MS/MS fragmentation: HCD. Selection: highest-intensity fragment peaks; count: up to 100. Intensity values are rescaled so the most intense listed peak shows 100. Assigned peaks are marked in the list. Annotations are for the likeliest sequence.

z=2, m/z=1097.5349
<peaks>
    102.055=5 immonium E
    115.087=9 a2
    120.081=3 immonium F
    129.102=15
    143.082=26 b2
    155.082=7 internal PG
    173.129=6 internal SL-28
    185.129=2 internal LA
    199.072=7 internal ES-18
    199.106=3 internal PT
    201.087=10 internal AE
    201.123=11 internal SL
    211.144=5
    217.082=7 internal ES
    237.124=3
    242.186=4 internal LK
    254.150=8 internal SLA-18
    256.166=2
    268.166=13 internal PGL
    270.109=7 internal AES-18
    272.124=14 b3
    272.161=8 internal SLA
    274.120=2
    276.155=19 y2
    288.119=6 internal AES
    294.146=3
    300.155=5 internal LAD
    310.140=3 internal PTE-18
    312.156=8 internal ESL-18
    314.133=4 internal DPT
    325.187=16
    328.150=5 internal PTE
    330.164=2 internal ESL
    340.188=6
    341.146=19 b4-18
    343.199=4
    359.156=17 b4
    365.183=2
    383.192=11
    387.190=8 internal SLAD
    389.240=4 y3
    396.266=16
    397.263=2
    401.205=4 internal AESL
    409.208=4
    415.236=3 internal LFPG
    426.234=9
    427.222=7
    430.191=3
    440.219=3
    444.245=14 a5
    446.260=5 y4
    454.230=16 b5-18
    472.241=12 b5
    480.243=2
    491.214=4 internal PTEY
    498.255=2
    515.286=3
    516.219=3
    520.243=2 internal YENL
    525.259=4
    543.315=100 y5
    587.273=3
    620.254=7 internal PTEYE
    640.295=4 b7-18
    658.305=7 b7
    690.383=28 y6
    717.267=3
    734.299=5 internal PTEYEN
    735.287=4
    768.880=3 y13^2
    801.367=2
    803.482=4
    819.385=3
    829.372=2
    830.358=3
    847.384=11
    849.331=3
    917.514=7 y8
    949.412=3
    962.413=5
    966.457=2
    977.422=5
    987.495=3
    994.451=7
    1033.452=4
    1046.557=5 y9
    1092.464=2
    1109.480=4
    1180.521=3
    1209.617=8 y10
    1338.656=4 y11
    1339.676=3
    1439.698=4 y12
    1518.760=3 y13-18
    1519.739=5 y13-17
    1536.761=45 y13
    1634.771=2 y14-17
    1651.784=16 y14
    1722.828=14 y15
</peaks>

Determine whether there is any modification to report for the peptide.
Modifications to report: none.

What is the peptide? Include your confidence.
AAESLADPTEYENLFPGLKE
Confidence in the match: almost certain, 99%
Runners-up: nothing close

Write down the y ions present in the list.
y2, y3, y4, y5, y6, y8, y9, y10, y11, y12, y13, y14 and y15.